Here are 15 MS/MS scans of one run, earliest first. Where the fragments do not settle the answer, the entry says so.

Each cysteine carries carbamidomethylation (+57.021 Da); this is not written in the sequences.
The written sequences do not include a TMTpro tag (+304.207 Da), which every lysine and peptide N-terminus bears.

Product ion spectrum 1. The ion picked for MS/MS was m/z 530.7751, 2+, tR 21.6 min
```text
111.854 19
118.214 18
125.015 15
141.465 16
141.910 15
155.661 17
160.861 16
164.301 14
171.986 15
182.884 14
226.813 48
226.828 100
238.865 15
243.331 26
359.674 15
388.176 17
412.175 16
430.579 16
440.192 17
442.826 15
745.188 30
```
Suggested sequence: not identified

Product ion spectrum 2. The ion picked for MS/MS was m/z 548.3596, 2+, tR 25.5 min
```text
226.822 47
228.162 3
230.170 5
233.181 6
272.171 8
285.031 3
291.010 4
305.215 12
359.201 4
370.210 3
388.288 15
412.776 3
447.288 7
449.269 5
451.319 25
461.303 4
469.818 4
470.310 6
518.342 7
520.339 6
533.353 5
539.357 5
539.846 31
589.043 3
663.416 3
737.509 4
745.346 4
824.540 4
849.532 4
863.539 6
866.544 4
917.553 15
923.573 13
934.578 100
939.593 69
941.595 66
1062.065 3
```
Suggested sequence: none found

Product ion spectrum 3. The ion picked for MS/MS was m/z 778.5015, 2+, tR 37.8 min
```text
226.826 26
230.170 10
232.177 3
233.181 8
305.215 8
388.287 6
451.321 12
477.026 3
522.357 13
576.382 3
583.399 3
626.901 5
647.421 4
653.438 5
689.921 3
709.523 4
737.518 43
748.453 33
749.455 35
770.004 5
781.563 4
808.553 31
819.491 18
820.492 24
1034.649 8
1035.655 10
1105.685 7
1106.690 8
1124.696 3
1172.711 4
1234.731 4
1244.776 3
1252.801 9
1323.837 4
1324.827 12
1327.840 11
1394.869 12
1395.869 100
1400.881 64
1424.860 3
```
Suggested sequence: no peptide assigned

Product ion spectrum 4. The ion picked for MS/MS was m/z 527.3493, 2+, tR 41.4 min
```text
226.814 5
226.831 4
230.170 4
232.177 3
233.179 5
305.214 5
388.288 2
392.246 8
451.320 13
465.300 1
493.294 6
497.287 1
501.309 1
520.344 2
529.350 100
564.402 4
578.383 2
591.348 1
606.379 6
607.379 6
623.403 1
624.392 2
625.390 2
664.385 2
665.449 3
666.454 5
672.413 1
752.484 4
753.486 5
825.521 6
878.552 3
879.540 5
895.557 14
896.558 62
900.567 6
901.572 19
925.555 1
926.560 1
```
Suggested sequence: unassigned

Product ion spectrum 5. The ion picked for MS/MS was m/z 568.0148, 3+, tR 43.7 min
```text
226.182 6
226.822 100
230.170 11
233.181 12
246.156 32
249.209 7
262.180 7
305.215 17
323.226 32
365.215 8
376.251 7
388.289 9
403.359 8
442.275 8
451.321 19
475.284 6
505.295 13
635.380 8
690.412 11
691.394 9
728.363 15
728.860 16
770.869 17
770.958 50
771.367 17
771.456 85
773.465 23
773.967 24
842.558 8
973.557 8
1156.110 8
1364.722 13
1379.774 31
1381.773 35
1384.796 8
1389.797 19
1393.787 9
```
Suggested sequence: unassigned

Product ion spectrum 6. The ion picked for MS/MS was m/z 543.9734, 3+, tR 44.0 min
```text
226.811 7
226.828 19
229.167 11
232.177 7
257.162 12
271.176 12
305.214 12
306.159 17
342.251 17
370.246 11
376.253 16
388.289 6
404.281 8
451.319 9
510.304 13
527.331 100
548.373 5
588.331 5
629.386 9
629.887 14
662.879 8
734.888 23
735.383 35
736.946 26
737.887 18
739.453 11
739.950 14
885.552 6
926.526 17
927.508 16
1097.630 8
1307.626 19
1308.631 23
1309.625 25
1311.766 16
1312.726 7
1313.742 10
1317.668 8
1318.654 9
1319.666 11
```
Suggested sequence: VMNKNEMR
Confidence in the match: 35%
Assignments: y2 (306.16) | b1 (404.28) | b6^2 (662.88) | intact tag (305.21)

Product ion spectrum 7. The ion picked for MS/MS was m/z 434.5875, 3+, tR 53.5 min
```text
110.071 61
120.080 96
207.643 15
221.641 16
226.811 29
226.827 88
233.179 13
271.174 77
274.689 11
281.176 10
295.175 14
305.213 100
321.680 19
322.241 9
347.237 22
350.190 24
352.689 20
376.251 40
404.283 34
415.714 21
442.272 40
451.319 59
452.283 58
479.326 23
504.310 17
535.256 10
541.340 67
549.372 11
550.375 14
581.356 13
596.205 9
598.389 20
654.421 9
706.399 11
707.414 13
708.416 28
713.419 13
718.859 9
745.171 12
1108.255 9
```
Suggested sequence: none found

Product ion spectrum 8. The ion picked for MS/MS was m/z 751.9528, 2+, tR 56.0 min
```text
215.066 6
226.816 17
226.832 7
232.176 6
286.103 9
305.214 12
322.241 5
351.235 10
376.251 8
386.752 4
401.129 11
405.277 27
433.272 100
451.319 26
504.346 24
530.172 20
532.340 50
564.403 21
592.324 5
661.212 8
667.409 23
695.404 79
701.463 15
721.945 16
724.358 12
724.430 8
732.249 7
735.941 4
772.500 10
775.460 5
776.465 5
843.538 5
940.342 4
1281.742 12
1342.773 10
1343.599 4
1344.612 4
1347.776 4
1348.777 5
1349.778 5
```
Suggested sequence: none found

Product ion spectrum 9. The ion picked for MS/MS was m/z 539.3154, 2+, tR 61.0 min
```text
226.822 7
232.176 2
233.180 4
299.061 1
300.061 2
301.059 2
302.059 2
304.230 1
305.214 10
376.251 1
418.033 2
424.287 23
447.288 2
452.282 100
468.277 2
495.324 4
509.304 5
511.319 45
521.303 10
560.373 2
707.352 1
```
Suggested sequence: AALVEDR
Confidence in the match: 15%
Also possible: AAIVEDR, probability 15%
I/L variants: identical fragment masses.
Assignments (best match): b1 (376.25) | b2 (447.29) | b3 (560.37) | intact tag (305.21)

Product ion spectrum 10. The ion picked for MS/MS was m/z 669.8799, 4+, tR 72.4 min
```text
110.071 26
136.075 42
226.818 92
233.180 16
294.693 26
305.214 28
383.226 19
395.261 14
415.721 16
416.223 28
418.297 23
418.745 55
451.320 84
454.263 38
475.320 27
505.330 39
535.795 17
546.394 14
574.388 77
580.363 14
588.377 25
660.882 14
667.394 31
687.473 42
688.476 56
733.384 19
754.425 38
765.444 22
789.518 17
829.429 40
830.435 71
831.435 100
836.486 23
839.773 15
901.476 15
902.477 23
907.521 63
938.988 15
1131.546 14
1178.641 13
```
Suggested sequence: no peptide assigned

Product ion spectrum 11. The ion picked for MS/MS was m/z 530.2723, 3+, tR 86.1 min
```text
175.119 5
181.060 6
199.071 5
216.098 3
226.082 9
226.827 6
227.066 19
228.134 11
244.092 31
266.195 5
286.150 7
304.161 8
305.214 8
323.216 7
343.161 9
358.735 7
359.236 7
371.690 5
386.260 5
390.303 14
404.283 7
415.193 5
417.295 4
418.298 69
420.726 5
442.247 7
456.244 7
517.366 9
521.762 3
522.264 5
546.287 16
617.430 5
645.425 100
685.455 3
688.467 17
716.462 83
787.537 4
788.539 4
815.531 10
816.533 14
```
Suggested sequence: not identified

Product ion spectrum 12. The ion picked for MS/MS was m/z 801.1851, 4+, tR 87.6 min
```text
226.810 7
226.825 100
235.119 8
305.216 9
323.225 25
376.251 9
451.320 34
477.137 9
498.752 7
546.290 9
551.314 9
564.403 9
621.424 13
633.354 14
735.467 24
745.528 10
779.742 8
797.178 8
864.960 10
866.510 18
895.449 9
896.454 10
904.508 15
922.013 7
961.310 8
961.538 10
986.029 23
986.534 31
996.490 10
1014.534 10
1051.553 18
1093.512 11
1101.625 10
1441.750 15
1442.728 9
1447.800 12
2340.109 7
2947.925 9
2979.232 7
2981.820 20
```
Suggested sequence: no confident match

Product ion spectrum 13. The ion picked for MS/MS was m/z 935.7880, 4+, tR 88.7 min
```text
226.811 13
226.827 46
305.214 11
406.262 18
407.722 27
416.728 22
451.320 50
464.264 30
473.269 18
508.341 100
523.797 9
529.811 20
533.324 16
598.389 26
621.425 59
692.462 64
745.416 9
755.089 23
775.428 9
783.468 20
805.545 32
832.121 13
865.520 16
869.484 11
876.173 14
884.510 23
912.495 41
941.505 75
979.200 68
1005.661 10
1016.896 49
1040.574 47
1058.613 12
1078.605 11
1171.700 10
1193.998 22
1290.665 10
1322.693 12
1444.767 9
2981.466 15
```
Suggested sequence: LDAEGYPERLPLKGDETLESLLALGK
Confidence in the match: 90%
Mass error: -0.0 ppm
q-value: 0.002
Assignments: y1 (451.32) | y2 (508.34) | y3 (621.43) | y4 (692.46) | y5 (805.55) | y7 (1005.66) | b2 (533.32) | b15^3 (755.09) | b18^3 (869.48) | b19^3 (912.50) | b20^3 (941.51) | b21^3 (979.20) | b22^3 (1016.90) | b23^3 (1040.57) | intact tag (305.21)

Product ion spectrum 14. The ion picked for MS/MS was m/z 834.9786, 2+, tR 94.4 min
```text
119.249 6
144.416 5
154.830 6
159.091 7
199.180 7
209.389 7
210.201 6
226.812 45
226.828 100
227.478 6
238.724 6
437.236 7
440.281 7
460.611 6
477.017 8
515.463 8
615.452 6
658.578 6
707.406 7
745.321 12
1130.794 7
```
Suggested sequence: no reliable match

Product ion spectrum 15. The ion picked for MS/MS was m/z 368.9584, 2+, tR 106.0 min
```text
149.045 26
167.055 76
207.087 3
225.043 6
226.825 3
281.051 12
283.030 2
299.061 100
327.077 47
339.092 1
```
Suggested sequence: no confident match

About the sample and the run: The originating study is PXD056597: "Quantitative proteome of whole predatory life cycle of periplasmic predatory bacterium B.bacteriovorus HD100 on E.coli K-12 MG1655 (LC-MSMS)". The biological source of the sample is Bdellovibrio bacteriovorus HD100. Sample details: strain: HD100 and K-12 MG1655; material: cell pellet; genotype: wild type; medium: Ca/HEPES buffer. The protease used was trypsin. Note that the instrument was Orbitrap Fusion Lumos.